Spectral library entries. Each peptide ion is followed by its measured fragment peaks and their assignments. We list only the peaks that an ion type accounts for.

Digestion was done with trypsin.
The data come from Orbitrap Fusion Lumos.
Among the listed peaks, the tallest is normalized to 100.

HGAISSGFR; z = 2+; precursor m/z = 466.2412
110.071	85	immonium H
120.080	3	immonium F
158.093	3	y1-NH3
167.092	7	a2
175.118	9	y1
195.087	28	b2
201.123	2	internal-IS
248.114	11	b3-H2O
266.125	15	b3
305.162	4	y2-NH3
379.207	6	b4
449.218	3	y4-NH3
457.235	6	parent-H2O^2
457.728	4	parent-NH3^2
536.245	3	y5-NH3
553.272	16	b6
610.294	3	b7
666.355	18	y6
737.392	30	y7
776.399	4	y8-H2O
794.414	100	y8
931.473	49	parent
Confidence: 99%